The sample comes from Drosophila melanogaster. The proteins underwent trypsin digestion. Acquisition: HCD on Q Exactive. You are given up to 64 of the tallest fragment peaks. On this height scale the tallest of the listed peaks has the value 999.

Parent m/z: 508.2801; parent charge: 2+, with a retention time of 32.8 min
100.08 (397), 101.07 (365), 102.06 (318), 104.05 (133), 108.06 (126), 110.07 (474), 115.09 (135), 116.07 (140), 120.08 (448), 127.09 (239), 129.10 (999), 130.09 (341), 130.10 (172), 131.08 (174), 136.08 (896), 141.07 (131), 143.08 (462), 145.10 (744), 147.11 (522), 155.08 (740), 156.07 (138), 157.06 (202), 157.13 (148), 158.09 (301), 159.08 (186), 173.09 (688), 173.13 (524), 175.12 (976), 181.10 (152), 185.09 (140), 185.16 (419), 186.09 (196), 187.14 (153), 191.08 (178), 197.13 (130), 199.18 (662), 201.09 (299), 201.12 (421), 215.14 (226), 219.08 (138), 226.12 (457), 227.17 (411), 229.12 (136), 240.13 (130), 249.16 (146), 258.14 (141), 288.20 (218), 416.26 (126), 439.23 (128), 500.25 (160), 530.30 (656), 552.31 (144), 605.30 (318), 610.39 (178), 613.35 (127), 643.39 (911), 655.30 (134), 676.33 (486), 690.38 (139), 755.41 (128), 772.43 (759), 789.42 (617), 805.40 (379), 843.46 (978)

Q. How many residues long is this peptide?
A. It contains 9 residues.

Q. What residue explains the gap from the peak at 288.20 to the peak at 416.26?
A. Difference 128.06, in line with glutamine (Q) (residue mass 128.06).

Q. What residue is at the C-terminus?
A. R = arginine.

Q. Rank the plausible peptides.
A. ATAELNQLR (99%)

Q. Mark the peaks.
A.
* 101.07 = Q immonium
* 102.06 = E immonium
* 145.10 = a2
* 155.08 = b2-H2O
* 158.09 = y1-NH3
* 173.09 = b2
* 175.12 = y1
* 226.12 = b3-H2O
* 288.20 = y2
* 416.26 = y3
* 530.30 = y4
* 643.39 = y5
* 772.43 = y6
* 843.46 = y7